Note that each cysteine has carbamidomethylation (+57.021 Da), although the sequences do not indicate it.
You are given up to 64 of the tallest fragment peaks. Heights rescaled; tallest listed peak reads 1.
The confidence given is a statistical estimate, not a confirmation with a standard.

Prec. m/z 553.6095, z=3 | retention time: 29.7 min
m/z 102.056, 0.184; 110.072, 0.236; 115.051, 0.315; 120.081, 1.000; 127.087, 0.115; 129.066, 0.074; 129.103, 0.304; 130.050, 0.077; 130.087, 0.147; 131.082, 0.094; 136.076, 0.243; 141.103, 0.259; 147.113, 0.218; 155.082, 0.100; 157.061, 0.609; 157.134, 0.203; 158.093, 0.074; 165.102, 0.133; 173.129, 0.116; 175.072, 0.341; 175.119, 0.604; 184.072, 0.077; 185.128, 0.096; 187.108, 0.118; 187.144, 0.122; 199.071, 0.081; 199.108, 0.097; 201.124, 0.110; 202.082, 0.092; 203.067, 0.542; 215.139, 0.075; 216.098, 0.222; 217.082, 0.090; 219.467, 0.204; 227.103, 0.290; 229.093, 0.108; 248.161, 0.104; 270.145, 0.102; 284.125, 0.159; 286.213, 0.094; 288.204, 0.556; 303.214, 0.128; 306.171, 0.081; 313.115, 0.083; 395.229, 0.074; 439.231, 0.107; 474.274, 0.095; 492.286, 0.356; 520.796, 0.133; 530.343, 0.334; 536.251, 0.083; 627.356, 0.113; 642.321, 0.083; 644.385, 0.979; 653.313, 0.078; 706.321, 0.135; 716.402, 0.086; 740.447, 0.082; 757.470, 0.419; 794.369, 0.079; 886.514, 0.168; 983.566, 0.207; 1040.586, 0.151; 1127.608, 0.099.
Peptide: SDTNNSGPEINK(+114.04)IR
Confidence in the match: very strong
Other contenders: none
Formula: C66H111N23O27 | Calculated monoisotopic mass: 1657.8020 Da | Error: +2.8 ppm | Explained intensity: 42% | From protein: Probable helicase with zinc finger domain (HELZ, P42694) | Order not fixed by the main ion series: S1-D2, T3-S6
Matched peaks: 102.056 = imm. E; 158.093 = y1-NH3; 175.072 = a2; 175.119 = y1; 203.067 = b2; 284.125 = int GPE; 288.204 = y2; 492.286 = y7(2+); 520.796 = y8(2+); 530.343 = y3; 627.356 = y4-NH3; 644.385 = y4; 740.447 = y5-NH3; 757.470 = y5; 886.514 = y6; 983.566 = y7; 1040.586 = y8

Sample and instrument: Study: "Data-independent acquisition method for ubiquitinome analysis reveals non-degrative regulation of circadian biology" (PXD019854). Sample source (organism): Homo sapiens. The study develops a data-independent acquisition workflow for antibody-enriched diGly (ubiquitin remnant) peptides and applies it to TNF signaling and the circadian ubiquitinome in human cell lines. Recorded for this sample: strain: U2OS; material: cells; treatment: MG132 (proteasome inhibitor); dose: 10 µM; time: 4 h; medium: DMEM with 10% fetal bovine serum; extract: diGly (K-ε-GG) antibody enrichment; fraction: pool P2. Protease for the digest: trypsin. For these measurements the instrument was Q Exactive and fragmentation was done by HCD.